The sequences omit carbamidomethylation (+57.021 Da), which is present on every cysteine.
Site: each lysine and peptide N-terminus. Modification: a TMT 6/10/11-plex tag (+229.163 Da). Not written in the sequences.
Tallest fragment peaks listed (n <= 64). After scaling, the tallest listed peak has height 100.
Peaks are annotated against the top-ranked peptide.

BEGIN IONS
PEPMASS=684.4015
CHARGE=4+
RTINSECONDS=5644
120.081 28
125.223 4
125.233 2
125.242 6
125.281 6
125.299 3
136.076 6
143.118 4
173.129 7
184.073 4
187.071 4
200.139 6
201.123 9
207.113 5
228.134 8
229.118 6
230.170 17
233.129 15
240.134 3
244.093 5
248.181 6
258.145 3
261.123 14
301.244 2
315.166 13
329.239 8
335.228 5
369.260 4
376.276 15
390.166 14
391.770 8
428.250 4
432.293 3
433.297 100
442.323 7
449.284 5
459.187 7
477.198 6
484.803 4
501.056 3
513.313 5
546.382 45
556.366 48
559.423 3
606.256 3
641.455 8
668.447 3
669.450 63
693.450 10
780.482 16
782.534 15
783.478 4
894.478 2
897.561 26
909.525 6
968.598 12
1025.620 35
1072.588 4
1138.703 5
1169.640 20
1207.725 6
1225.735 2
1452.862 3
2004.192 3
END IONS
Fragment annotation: [(376.276, "y1 +K"), (433.297, "y2 +G"), (546.382, "y3 +L"), (693.450, "y4 +F"), (780.482, "y5 +S"), (909.525, "y6 +E"), (1072.588, "y7 +Y"), (1169.640, "y8 +P"), (329.239, "b1 +V"), (442.323, "b2 +L"), (556.366, "b3 +N"), (669.450, "b4 +L"), (782.534, "b5 +I"), (897.561, "b6 +D"), (968.598, "b7 +A"), (1025.620, "b8 +G"), (1138.703, "b9 +I"), (1225.735, "b10 +S"), (1452.862, "b12 +IN"), (1207.725, "b10-H2O"), (301.244, "a1"), (641.455, "a4"), (173.129, "IS-CO internal"), (187.071, "DA internal"), (200.139, "LN-CO internal"), (201.123, "IS internal"), (228.134, "LN internal"), (229.118, "ID internal"), (233.129, "PY-CO internal"), (240.134, "GIS-H2O internal"), (244.093, "DAG internal"), (258.145, "GIS internal"), (261.123, "PY internal"), (315.166, "SIN internal"), (390.166, "PYE internal"), (428.250, "ISIN internal"), (477.198, "PYES internal"), (120.081, "F immonium"), (136.076, "Y immonium"), (230.170, "intact tag")]
Match: VLNLIDAGISINLPYESFLGK (0.99)
Monoisotopic mass: 2733.5722 Da | Bond coverage: 19 of 20 | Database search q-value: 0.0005 | Protein match: Cytosolic phospholipase A2 gamma-like (LOC115559597, A0A8C5AR40) | Protein positions: 431-451 | Taxon: Gadus morhua | Neutral mass: 2733.577 Da | Residues the ladder does not order: I11-N12

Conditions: Sample source (organism): Gadus morhua. The sample: material: liver. The protease here was trypsin. Fragment spectra were generated by HCD and measured on Q Exactive.